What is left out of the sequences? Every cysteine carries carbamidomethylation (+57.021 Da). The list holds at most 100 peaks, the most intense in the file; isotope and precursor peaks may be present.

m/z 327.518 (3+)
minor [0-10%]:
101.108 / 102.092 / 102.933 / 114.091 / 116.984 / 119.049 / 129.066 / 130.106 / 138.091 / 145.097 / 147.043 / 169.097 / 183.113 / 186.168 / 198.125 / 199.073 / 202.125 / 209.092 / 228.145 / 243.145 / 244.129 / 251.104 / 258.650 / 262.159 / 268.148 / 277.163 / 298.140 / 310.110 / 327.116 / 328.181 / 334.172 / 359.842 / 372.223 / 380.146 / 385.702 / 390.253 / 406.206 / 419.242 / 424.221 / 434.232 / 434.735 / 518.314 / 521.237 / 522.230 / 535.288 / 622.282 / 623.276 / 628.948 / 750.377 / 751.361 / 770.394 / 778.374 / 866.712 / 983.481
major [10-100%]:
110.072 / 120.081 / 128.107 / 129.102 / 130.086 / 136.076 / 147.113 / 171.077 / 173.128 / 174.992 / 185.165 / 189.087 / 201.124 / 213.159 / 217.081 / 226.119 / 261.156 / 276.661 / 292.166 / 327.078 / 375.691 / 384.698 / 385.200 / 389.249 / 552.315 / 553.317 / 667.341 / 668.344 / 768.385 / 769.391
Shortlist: {"LVTDYKNK": "99%"}
Elemental formula: C44H73N11O14; Theoretical neutral mass: 979.5338 Da; Protein: All-trans-retinol dehydrogenase [NAD(+)] ADH4 (ADH4, P08319); Location: 337-344; Protein's organism: Homo sapiens; Measured neutral mass: 979.532 Da; Stretches of unproven order: none
Fragment annotation: 101.108 (Imm-K), 129.102 (y1-H2O), 130.086 (y1-NH3), 130.106 (y1-H2O isotope), 136.076 (Imm-Y), 147.113 (y1), 173.128 (VT-CO internal), 183.113 (VT-H2O internal), 185.165 (a2), 186.168 (a2 isotope), 189.087 (TD-CO internal), 199.073 (TD-H2O internal), 201.124 (VT internal), 202.125 (VT internal isotope), 213.159 (b2), 217.081 (TD internal), 243.145 (y2-H2O), 244.129 (y2-NH3), 261.156 (y2), 262.159 (y2 isotope), 268.148 (y4-NH3++), 276.661 (y4++), 277.163 (y4++ isotope), 292.166 (YK internal), 334.172 (y5++), 372.223 (y3-NH3), 375.691 (y6-H2O++), 380.146 (TDY internal), 384.698 (y6++), 385.200 (y6++ isotope), 385.702 (y6++ 2nd isotope), 389.249 (y3), 390.253 (y3 isotope), 406.206 (YKN internal), 434.232 (y7++), 434.735 (y7++ isotope), 521.237 (DYKN internal), 535.288 (y4-NH3), 552.315 (y4), 553.317 (y4 isotope), 667.341 (y5), 668.344 (y5 isotope), 750.377 (y6-H2O), 751.361 (y6-NH3), 768.385 (y6), 769.391 (y6 isotope), 770.394 (y6 2nd isotope)

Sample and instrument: Sampled organism(s): Homo sapiens. Sample details: method: Q Exactive, LC-MS/MS. Digested with trypsin. The method of fragmentation was HCD.